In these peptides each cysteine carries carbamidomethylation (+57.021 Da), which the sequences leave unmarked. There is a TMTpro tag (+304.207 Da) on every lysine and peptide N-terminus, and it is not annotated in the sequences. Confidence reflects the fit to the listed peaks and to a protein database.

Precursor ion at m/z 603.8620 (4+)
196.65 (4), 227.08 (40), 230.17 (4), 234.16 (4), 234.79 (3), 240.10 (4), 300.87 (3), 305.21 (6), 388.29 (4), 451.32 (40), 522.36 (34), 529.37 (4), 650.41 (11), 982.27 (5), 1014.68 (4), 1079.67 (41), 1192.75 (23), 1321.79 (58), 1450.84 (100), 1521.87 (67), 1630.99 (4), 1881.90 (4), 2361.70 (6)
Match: KLNDLEEALQQAK - very high, 99%
Modifications: only the fixed ones; Molecular formula: C88[13C]21H185N21[15N]6O32; Calculated monoisotopic mass: 2411.4206 Da; Intensity explained: 81%; Backbone bonds with an ion: 8 of 12; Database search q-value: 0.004; Source protein: Keratin, type II cytoskeletal 2 epidermal (KRT2, P35908); Position in protein: 441-453; Precursor neutral mass: 2411.419 Da; Specificity: one end was not made by the enzyme
Peaks accounted for:
| m/z | ion |
|---|---|
| 305.21 | cleaved tag |
| 451.32 | y1 |
| 522.36 | y2 |
| 650.41 | y3 |
| 1079.67 | b4 |
| 1192.75 | b5 |
| 1321.79 | b6 |
| 1450.84 | b7 |
| 1521.87 | b8 |

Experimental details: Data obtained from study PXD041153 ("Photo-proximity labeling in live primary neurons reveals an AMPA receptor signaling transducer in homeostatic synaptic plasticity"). This one is from Rattus norvegicus. Antibody-directed photo-proximity biotinylation in live neurons, streptavidin enrichment, digestion, TMT labelling and fractionation; nanoLC C18 120 min gradient on Orbitrap Exploris 480 with FAIMS (-50/-57/-64 V), positive DDA, HCD. Conditions of this sample: material: primary neurons. Peptides were produced with trypsin as the protease. Recorded on Orbitrap Exploris 480. Where isotope peaks gave a fragment's charge, it was converted to its singly charged m/z.